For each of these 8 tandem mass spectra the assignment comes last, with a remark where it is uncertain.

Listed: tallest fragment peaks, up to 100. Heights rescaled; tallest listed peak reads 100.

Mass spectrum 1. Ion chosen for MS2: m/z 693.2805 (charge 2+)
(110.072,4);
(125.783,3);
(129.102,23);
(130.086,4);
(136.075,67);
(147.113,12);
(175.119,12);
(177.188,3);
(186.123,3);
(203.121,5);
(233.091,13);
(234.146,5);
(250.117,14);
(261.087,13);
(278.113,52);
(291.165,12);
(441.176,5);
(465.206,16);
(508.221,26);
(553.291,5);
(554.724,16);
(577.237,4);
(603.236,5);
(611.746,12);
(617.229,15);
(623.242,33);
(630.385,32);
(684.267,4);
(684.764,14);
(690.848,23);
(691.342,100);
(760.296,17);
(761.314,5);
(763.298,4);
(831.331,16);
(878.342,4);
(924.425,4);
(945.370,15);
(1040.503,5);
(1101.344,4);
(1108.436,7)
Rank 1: no reliable match

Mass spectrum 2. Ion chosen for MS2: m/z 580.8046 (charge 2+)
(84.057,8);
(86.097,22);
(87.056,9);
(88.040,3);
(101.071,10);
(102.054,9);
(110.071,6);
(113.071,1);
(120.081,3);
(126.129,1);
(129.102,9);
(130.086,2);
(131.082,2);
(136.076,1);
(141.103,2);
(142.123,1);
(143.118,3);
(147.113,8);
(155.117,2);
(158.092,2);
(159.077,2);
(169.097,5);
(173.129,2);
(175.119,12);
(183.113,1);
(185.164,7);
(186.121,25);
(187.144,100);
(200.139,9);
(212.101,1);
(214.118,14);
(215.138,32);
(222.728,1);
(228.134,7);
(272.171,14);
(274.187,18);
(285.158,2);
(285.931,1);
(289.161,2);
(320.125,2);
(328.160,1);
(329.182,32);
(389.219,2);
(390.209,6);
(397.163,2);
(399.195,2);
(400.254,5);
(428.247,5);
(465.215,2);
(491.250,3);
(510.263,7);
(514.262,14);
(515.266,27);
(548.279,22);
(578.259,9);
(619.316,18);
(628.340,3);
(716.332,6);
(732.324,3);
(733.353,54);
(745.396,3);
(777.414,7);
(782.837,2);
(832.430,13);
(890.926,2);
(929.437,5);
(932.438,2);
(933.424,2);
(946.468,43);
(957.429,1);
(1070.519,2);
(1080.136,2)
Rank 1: unassigned

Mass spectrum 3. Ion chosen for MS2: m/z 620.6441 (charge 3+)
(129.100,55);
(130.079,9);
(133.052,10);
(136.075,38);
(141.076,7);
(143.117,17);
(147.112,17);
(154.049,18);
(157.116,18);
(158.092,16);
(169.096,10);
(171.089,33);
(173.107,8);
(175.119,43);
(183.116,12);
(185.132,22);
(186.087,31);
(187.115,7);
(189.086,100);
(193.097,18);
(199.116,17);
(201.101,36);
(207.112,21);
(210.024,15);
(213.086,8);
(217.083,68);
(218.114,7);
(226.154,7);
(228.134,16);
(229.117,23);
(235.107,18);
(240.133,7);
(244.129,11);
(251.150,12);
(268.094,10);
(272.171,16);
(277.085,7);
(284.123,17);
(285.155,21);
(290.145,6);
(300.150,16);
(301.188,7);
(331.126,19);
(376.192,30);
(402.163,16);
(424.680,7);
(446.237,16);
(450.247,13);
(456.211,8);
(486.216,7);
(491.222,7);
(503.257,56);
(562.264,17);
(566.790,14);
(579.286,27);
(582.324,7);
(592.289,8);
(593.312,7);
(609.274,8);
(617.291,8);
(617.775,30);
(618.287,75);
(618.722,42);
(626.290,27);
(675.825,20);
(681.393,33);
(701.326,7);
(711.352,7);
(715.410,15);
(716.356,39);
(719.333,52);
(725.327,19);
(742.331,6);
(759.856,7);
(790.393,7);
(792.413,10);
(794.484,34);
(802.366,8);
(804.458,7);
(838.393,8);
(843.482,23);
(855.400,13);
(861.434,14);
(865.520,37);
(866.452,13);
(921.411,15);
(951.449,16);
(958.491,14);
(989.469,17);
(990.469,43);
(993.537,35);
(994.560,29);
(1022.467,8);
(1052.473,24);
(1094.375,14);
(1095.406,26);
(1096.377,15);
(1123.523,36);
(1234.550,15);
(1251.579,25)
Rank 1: none found

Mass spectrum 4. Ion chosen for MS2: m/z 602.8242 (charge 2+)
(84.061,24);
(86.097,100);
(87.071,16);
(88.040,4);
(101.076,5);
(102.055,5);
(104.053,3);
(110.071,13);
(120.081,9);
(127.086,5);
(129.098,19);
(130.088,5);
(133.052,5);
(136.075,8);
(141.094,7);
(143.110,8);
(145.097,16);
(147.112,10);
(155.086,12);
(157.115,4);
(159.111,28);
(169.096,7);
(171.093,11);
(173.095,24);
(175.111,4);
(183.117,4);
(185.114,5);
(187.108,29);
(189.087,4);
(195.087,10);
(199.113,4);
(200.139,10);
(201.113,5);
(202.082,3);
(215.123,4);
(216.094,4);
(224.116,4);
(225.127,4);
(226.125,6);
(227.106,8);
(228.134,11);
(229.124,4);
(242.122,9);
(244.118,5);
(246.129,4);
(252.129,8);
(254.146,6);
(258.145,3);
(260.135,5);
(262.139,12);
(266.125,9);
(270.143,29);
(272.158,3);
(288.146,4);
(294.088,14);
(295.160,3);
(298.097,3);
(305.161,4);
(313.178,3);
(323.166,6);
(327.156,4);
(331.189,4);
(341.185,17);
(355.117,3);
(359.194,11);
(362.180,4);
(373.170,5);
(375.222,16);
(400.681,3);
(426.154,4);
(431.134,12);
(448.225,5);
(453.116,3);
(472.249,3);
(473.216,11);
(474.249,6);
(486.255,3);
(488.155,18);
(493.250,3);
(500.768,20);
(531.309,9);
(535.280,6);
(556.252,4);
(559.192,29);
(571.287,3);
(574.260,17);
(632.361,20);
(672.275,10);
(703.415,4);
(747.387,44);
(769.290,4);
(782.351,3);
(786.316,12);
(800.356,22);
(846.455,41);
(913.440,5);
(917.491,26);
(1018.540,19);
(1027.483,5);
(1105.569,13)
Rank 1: VSTVEAVKEDK
Estimated probability: 70%
Matched peaks:
- y1, 147.11
- y2, 262.14
- y8, 917.49
- y9, 1018.54
- y10, 1105.57
- b2, 187.11
- y1-NH3, 130.09
- y3-H2O, 373.17
- y9-H2O^2, 500.77
- b2-H2O, 169.10
- b3-H2O, 270.14
- a2, 159.11
- immonium D, 88.04
- immonium E, 102.06

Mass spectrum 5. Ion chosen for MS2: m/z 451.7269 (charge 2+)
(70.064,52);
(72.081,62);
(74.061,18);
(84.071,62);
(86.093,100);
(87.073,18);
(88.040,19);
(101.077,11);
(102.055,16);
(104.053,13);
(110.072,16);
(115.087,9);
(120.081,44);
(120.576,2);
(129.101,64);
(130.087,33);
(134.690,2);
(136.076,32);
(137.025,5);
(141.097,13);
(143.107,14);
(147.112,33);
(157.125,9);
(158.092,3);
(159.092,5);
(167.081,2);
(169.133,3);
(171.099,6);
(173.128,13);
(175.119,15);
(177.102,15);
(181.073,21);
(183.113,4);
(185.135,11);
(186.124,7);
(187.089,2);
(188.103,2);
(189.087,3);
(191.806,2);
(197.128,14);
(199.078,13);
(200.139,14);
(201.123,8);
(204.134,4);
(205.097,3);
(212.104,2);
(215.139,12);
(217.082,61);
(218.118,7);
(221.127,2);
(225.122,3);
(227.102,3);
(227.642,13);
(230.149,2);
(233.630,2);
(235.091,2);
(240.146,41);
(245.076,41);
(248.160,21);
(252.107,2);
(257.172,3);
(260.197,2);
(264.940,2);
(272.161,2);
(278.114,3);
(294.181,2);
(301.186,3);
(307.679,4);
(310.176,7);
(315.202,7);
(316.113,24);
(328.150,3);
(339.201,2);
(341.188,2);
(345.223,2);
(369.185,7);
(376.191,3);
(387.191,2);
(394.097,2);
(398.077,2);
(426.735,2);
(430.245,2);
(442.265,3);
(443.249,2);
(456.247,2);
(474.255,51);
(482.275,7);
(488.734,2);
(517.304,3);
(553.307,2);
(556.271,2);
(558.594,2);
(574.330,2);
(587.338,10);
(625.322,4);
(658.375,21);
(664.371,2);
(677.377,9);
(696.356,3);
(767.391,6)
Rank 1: none found

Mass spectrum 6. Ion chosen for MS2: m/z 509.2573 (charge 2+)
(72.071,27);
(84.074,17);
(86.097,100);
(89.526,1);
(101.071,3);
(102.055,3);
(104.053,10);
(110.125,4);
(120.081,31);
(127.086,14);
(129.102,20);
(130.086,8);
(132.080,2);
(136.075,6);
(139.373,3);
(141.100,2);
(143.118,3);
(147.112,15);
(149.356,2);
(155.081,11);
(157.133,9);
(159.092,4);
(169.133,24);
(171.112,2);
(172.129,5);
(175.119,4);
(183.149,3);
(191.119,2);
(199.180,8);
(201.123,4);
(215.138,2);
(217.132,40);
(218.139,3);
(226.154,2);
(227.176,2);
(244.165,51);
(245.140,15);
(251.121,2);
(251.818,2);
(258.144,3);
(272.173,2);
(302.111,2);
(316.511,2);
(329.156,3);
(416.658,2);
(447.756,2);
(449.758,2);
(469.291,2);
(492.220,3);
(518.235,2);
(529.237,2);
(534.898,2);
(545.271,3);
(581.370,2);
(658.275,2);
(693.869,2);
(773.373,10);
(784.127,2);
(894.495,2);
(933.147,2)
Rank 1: not identified

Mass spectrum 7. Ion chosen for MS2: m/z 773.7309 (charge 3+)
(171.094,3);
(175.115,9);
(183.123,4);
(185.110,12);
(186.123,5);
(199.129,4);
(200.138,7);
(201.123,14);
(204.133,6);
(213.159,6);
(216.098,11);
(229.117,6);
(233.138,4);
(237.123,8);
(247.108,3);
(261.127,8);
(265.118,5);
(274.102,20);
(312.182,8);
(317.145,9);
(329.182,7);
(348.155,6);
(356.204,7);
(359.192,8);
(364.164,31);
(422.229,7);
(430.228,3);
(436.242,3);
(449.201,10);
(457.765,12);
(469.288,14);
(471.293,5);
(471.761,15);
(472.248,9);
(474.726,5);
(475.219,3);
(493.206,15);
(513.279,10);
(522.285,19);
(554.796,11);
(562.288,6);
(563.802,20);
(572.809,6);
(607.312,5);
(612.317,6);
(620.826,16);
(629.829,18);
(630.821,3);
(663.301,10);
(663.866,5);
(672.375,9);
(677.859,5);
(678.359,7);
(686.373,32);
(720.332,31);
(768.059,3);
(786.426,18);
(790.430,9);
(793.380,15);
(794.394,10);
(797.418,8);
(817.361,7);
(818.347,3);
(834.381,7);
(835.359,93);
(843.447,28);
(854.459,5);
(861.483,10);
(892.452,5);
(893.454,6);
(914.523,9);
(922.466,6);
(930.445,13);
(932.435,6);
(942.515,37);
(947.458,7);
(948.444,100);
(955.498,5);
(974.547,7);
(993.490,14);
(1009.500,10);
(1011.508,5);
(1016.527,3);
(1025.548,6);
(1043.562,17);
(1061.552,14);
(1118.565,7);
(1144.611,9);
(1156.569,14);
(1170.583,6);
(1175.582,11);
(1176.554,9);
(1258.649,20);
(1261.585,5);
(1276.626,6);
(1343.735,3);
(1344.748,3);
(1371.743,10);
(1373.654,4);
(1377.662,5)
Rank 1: AAGRLPGYGVTTNIINGGLEC[+57.0215]GK at M+1
Estimated probability: 90%
Chemical formula: C99H164N30O32S; Share of listed intensity explained: 46%
Matched peaks:
- y2, 204.13
- y3, 364.16
- y4, 493.21
- y4^2, 247.11
- y7, 720.33
- y8, 834.38
- y9, 947.46
- b4, 356.20
- b5, 469.29
- b7^2, 312.18
- b8, 786.43
- b9, 843.45
- b9^2, 422.23
- b10, 942.52
- b10^2, 471.76
- b11, 1043.56
- b11^2, 522.29
- b12, 1144.61
- b12^2, 572.81
- b13, 1258.65
- b13^2, 629.83
- b14, 1371.74
- b14^2, 686.37
- y2-H2O, 186.12
- y11-H2O, 1156.57
- b11-H2O, 1025.55
- b11-H2O^2, 513.28
- b12-H2O^2, 563.80
- b13-H2O^2, 620.83
- b14-NH3^2, 677.86
- a10, 914.52
- a14, 1343.74
- internal-VT, 201.12
- internal-TN, 216.10
- internal-TTN, 317.15
- internal-TNI, 329.18
- internal-GVTT, 359.19
- internal-TTNI, 430.23
- b14-NH3^2 iso1, 678.36
- a14 iso1, 1344.75

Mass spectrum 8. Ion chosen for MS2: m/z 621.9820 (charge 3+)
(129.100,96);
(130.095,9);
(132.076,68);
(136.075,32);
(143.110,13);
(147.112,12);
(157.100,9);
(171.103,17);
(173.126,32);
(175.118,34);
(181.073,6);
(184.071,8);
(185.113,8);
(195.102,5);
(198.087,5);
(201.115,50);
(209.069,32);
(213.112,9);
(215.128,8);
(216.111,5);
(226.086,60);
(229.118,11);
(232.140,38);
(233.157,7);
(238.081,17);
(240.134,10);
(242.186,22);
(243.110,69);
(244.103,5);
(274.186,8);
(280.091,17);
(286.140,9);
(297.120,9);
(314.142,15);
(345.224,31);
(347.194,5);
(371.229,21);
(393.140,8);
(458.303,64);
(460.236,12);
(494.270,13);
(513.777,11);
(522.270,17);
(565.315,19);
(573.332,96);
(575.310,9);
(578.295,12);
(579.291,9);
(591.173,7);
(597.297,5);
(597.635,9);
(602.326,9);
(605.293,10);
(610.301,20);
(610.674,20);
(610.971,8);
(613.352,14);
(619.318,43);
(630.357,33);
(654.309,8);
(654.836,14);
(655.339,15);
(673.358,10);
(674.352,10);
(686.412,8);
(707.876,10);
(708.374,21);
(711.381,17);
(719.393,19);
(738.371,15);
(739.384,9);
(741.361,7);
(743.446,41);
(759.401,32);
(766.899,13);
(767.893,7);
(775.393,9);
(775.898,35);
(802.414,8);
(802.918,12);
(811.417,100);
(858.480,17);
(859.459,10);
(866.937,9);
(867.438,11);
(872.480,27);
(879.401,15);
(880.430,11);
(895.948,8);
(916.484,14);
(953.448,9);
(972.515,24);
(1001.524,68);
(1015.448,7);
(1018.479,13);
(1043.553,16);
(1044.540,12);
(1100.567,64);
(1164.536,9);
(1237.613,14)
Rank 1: no confident match

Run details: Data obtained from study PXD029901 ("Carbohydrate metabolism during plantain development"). Species: Musa AAB Group. Sample conditions: material: fruit pulp; extract: phenol extraction, ammonium acetate precipitation, tryptic digest. Protein digestion was performed with trypsin. MS instrument: Q Exactive.